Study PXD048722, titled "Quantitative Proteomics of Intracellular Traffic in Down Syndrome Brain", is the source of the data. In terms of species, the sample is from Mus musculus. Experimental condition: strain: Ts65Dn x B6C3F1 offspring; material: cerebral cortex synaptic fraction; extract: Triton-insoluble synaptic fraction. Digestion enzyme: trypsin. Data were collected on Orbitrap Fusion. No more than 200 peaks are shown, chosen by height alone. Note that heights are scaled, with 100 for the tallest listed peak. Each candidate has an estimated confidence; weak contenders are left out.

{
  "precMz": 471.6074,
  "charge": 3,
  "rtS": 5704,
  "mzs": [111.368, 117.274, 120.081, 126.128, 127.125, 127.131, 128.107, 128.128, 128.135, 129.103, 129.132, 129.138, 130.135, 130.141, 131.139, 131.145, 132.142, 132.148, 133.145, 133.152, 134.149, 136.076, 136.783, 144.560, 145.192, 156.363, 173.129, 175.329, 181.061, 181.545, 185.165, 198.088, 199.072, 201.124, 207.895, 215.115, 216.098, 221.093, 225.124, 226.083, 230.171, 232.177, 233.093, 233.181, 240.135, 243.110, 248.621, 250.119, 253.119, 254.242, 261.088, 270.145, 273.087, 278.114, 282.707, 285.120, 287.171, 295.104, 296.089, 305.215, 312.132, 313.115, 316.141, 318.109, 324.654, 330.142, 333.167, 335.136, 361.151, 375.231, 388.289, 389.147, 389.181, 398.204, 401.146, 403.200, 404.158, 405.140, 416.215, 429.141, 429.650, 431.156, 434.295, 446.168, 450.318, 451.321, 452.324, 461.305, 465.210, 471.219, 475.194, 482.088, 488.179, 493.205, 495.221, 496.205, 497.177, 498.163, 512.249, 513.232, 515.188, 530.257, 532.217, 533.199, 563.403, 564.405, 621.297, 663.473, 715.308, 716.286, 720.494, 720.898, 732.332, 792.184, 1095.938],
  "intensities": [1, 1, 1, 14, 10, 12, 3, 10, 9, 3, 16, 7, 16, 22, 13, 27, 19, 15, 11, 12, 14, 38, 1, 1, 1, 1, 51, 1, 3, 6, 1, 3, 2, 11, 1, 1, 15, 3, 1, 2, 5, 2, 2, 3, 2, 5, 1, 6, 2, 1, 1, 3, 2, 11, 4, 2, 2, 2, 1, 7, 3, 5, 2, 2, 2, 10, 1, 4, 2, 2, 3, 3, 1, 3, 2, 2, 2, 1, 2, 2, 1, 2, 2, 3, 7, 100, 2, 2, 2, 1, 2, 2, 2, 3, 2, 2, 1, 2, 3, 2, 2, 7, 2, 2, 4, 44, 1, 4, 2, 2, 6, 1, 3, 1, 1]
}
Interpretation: SLSQNYGVLK[+304.2071] - almost certain
Theoretical neutral mass: 1411.7996 Da
Mass error: +0.6 ppm
Explained intensity: 80%
Protein: Peroxiredoxin-2 (Prdx2, Q61171)
Protein positions: 110-119
Precursor neutral mass: 1411.800 Da
Ion assignments:
| m/z | ion |
|---|---|
| 451.321 | y1 |
| 564.405 | y2 |
| 282.707 | y2²⁺ |
| 663.473 | y3 |
| 720.494 | y4 |
| 201.124 | b2 |
| 416.215 | b4 |
| 530.257 | b5 |
| 434.295 | y1-NH3 |
| 270.145 | b3-H2O |
| 398.204 | b4-H2O |
| 512.249 | b5-H2O |
| 513.232 | b5-NH3 |
| 732.332 | b7-H2O |
| 173.129 | a2 |
| 198.088 | int. SQ-H2O |
| 215.115 | int. QN-CO |
| 216.098 | int. SQ |
| 221.093 | int. YG |
| 243.110 | int. QN |
| 250.119 | int. NY-CO |
| 278.114 | int. NY |
| 312.132 | int. SQN-H2O |
| 330.142 | int. SQN |
| 335.136 | int. NYG |
| 493.205 | int. SQNY |
| 136.076 | Imm-Y |
| 305.215 | cleaved tag |
| 126.128 | reporter |
| 127.125 | reporter |
| 127.131 | reporter |
| 128.128 | reporter |
| 128.135 | reporter |
| 129.132 | reporter |
| 129.138 | reporter |
| 130.135 | reporter |
| 130.141 | reporter |
| 131.139 | reporter |
| 131.145 | reporter |
| 132.142 | reporter |
| 132.148 | reporter |
| 133.145 | reporter |
| 133.152 | reporter |
| 134.149 | reporter |
| 452.324 | y1 isotope |